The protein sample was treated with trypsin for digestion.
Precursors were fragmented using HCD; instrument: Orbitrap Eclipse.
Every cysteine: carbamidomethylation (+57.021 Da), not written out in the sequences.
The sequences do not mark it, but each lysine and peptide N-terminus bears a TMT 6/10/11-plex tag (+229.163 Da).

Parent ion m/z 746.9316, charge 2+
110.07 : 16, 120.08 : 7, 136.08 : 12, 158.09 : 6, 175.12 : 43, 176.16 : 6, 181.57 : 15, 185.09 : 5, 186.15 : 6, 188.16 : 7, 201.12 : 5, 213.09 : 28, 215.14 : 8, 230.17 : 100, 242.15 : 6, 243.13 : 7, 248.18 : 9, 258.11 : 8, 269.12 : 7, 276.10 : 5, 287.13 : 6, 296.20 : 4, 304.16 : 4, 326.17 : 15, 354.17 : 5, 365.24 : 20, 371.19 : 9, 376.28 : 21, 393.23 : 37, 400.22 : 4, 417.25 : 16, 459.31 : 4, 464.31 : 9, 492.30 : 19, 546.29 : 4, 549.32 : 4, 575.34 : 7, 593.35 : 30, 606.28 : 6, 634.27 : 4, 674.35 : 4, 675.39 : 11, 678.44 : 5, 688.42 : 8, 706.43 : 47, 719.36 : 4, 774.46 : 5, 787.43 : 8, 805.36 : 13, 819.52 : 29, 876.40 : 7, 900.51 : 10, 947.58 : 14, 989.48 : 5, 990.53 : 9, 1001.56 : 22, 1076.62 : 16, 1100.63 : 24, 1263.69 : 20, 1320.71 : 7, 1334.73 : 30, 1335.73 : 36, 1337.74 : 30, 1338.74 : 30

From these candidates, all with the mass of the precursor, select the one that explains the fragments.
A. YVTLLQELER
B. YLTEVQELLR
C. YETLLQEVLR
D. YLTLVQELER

Answer: A

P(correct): 0.99
Annotation:
m/z 136.08: Imm-Y
m/z 158.09: y1-NH3
m/z 175.12: y1
m/z 201.12: int. VT
m/z 215.14: int. TL
m/z 230.17: cleaved tag
m/z 242.15: int. LQ
m/z 243.13: int. EL
m/z 258.11: int. QE
m/z 287.13: y2-NH3
m/z 304.16: y2
m/z 365.24: a1
m/z 371.19: int. LQE
m/z 393.23: b1
m/z 400.22: y3-NH3
m/z 417.25: y3
m/z 464.31: a2
m/z 492.30: b2
m/z 546.29: y4
m/z 575.34: b3-H2O
m/z 593.35: b3
m/z 674.35: y5
m/z 678.44: a4
m/z 688.42: b4-H2O
m/z 706.43: b4
m/z 787.43: y6
m/z 819.52: b5
m/z 900.51: y7
m/z 947.58: b6
m/z 1001.56: y8
m/z 1076.62: b7
m/z 1100.63: y9